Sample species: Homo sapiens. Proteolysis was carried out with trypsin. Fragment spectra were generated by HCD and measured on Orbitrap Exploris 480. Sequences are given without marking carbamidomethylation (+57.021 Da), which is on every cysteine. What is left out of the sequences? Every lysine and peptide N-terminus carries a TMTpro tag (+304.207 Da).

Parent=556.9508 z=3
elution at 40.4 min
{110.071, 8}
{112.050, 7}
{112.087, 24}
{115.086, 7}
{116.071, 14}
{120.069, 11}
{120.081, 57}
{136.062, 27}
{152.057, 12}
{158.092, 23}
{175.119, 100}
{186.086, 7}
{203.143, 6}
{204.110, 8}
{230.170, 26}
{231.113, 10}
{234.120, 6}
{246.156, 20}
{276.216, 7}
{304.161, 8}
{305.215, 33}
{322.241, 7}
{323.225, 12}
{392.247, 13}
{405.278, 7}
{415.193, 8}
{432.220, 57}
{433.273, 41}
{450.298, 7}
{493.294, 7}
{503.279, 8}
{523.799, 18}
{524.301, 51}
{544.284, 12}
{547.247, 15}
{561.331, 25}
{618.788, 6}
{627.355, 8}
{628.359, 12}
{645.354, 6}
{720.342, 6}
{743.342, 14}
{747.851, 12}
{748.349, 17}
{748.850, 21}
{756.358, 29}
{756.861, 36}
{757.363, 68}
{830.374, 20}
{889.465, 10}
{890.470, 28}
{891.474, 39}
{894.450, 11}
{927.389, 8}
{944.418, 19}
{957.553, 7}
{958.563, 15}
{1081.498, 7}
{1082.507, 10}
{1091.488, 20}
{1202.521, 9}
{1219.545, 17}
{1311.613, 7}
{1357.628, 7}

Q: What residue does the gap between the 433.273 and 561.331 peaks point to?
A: The separation is 128.058, consistent with glutamine (Q) at residue mass 128.059.

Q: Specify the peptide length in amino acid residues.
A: It has 11 residues.

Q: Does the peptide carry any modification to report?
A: None to report.

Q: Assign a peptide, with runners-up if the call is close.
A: QQFNSGRDQER - 99%

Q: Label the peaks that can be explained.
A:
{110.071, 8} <n/a>
{112.050, 7} <n/a>
{112.087, 24} <immonium R-NH3>
{115.086, 7} <n/a>
{116.071, 14} <n/a>
{120.069, 11} <n/a>
{120.081, 57} <immonium F>
{136.062, 27} <n/a>
{152.057, 12} <n/a>
{158.092, 23} <y1-NH3>
{175.119, 100} <y1>
{186.086, 7} <n/a>
{203.143, 6} <n/a>
{204.110, 8} <n/a>
{230.170, 26} <n/a>
{231.113, 10} <n/a>
{234.120, 6} <n/a>
{246.156, 20} <n/a>
{276.216, 7} <n/a>
{304.161, 8} <y2>
{305.215, 33} <whole tag>
{322.241, 7} <n/a>
{323.225, 12} <n/a>
{392.247, 13} <n/a>
{405.278, 7} <a1>
{415.193, 8} <y3-NH3>
{432.220, 57} <y3>
{433.273, 41} <b1>
{450.298, 7} <n/a>
{493.294, 7} <n/a>
{503.279, 8} <n/a>
{523.799, 18} <n/a>
{524.301, 51} <n/a>
{544.284, 12} <n/a>
{547.247, 15} <y4>
{561.331, 25} <b2>
{618.788, 6} <y10^2+>
{627.355, 8} <n/a>
{628.359, 12} <n/a>
{645.354, 6} <n/a>
{720.342, 6} <n/a>
{743.342, 14} <y6-NH3>
{747.851, 12} <n/a>
{748.349, 17} <n/a>
{748.850, 21} <n/a>
{756.358, 29} <n/a>
{756.861, 36} <n/a>
{757.363, 68} <n/a>
{830.374, 20} <y7-NH3>
{889.465, 10} <n/a>
{890.470, 28} <n/a>
{891.474, 39} <n/a>
{894.450, 11} <n/a>
{927.389, 8} <n/a>
{944.418, 19} <y8-NH3>
{957.553, 7} <n/a>
{958.563, 15} <n/a>
{1081.498, 7} <n/a>
{1082.507, 10} <n/a>
{1091.488, 20} <y9-NH3>
{1202.521, 9} <n/a>
{1219.545, 17} <y10-NH3>
{1311.613, 7} <n/a>
{1357.628, 7} <n/a>

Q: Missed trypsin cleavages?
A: Missed cleavages: 1; C-terminal to R7.

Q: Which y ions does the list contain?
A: y1, y2, y3, y4 and y10.